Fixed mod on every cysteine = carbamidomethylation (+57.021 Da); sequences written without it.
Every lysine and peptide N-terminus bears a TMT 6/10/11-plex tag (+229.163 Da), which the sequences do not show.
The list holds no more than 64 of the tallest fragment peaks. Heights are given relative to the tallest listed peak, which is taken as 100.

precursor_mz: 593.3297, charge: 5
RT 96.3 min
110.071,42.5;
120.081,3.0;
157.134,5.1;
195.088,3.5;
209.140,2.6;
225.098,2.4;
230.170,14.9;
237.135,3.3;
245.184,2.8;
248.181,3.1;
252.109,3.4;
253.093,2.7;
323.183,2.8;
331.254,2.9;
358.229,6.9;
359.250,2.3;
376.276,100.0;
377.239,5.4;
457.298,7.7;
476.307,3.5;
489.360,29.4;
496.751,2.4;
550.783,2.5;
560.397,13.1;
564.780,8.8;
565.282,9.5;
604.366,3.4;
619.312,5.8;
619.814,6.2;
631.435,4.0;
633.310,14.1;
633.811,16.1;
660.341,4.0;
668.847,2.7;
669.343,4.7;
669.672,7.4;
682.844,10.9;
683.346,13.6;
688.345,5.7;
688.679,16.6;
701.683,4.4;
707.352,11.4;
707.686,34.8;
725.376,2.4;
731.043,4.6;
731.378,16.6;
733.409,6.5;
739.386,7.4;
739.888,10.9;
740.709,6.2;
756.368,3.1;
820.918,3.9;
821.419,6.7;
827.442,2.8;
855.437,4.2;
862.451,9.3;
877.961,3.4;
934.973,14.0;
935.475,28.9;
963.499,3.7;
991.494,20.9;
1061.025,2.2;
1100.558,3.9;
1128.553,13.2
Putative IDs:
1. QVFEEEHHVLYLDHGGVIAAIK	99%
Modifications: only the fixed ones
Formula: C131[13C]8H214N32[15N]2O37
Precursor error: +0.1 ppm
Share of listed intensity explained: 76%
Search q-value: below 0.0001
Source protein: VPS10 domain-containing receptor SorCS2 (Sorcs2, Q9EPR5)
Residues: 556-577
Stretches of unproven order: L12-D13, V17-I18
Labelled peaks:
110.071,42.5 imm(H);
120.081,3.0 imm(F);
157.134,5.1 n/a;
195.088,3.5 internal HG;
209.140,2.6 internal HV-CO;
225.098,2.4 internal DH-CO;
230.170,14.9 intact tag;
237.135,3.3 internal HV;
245.184,2.8 y2++;
248.181,3.1 n/a;
252.109,3.4 internal HGG;
253.093,2.7 internal DH;
323.183,2.8 n/a;
331.254,2.9 n/a;
358.229,6.9 b1;
359.250,2.3 y1-NH3;
376.276,100.0 y1;
377.239,5.4 n/a;
457.298,7.7 b2;
476.307,3.5 n/a;
489.360,29.4 y2;
496.751,2.4 n/a;
550.783,2.5 n/a;
560.397,13.1 y3;
564.780,8.8 b7++;
565.282,9.5 b7++ 13C;
604.366,3.4 b3;
619.312,5.8 n/a;
619.814,6.2 n/a;
631.435,4.0 y4;
633.310,14.1 b8++;
633.811,16.1 b8++ 13C;
660.341,4.0 n/a;
668.847,2.7 n/a;
669.343,4.7 b14+++;
669.672,7.4 b14+++ 13C;
682.844,10.9 b9++;
683.346,13.6 b9++ 13C;
688.345,5.7 b15+++;
688.679,16.6 n/a;
701.683,4.4 n/a;
707.352,11.4 b16+++;
707.686,34.8 n/a;
725.376,2.4 n/a;
731.043,4.6 n/a;
731.378,16.6 n/a;
733.409,6.5 b4;
739.386,7.4 b10++;
739.888,10.9 b10++ 13C;
740.709,6.2 n/a;
756.368,3.1 n/a;
820.918,3.9 b11++;
821.419,6.7 b11++ 13C;
827.442,2.8 n/a;
855.437,4.2 n/a;
862.451,9.3 b5;
877.961,3.4 n/a;
934.973,14.0 b13++;
935.475,28.9 b13++ 13C;
963.499,3.7 a6;
991.494,20.9 b6;
1061.025,2.2 n/a;
1100.558,3.9 a7;
1128.553,13.2 b7

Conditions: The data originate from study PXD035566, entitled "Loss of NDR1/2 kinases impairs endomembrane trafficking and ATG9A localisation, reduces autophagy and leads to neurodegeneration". Derived from Mus musculus. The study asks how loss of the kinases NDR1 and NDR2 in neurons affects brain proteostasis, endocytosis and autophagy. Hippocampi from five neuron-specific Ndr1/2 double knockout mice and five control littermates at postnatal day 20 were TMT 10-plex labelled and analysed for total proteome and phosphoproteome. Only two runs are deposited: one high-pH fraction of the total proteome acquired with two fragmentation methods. Sample conditions: strain: C57BL/6J background; material: hippocampus; time: postnatal day 20; extract: total proteome (phospho-enrichment flow-through), high-pH reversed-phase fraction; tmt mix: 5 control and 5 Ndr1/2 double knockout hippocampi; fraction: high-pH fraction 4. Protein digestion was performed with trypsin. Peptides were fragmented with HCD and the spectra were recorded on Orbitrap Eclipse.